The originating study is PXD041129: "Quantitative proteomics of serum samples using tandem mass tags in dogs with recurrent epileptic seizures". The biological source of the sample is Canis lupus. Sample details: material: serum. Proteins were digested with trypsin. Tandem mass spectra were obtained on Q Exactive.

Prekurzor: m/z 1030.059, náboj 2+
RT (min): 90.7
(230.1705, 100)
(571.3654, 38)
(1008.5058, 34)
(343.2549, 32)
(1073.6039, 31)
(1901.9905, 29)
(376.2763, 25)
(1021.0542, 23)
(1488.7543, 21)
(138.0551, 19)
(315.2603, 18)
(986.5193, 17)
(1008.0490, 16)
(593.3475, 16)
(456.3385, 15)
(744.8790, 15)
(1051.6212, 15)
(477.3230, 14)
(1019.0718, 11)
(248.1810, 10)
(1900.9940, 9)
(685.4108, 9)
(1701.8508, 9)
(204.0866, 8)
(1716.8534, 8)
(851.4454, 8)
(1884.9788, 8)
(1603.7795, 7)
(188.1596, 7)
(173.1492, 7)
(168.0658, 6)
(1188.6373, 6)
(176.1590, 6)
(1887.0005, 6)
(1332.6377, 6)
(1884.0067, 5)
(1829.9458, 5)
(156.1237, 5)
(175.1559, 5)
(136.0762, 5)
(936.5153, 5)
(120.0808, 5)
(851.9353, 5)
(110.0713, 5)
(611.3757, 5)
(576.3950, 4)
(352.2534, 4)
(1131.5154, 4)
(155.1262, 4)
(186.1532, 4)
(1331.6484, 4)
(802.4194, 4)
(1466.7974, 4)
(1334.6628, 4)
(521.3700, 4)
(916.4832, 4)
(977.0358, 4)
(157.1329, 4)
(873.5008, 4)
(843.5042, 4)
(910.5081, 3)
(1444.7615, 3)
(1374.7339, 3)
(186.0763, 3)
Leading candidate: [TMT6plex]-LLDNWDSLSSTVTK[TMT6plex] plus a sodium ion in place of a proton (+21.982 Da), site not determined (probable, 90%)
Protein's organism: Canis lupus
Precursor neutral mass: 2058.103 Da
Assignments:
(230.1705, 100) = tag ion
(571.3654, 38) = b3
(1008.5058, 34) = b6
(343.2549, 32) = b1
(1073.6039, 31) = unknown
(1901.9905, 29) = unknown
(376.2763, 25) = y1
(1021.0542, 23) = precursor-H2O²⁺
(1488.7543, 21) = y11
(138.0551, 19) = unknown
(315.2603, 18) = a1
(986.5193, 17) = unknown
(1008.0490, 16) = unknown
(593.3475, 16) = unknown
(456.3385, 15) = b2
(744.8790, 15) = y11²⁺
(1051.6212, 15) = y8
(477.3230, 14) = y2
(1019.0718, 11) = unknown
(248.1810, 10) = unknown
(1900.9940, 9) = unknown
(685.4108, 9) = b4
(1701.8508, 9) = unknown
(204.0866, 8) = unknown
(1716.8534, 8) = y13
(851.4454, 8) = unknown
(1884.9788, 8) = unknown
(1603.7795, 7) = y12
(188.1596, 7) = unknown
(173.1492, 7) = unknown
(168.0658, 6) = unknown
(1188.6373, 6) = y9
(176.1590, 6) = unknown
(1887.0005, 6) = unknown
(1332.6377, 6) = unknown
(1884.0067, 5) = unknown
(1829.9458, 5) = unknown
(156.1237, 5) = unknown
(175.1559, 5) = unknown
(136.0762, 5) = unknown
(936.5153, 5) = unknown
(120.0808, 5) = unknown
(851.9353, 5) = unknown
(110.0713, 5) = unknown
(611.3757, 5) = unknown
(576.3950, 4) = y3
(352.2534, 4) = unknown
(1131.5154, 4) = unknown
(155.1262, 4) = unknown
(186.1532, 4) = unknown
(1331.6484, 4) = unknown
(802.4194, 4) = unknown
(1466.7974, 4) = unknown
(1334.6628, 4) = unknown
(521.3700, 4) = unknown
(916.4832, 4) = unknown
(977.0358, 4) = unknown
(157.1329, 4) = unknown
(873.5008, 4) = unknown
(843.5042, 4) = unknown
(910.5081, 3) = unknown
(1444.7615, 3) = unknown
(1374.7339, 3) = unknown
(186.0763, 3) = unknown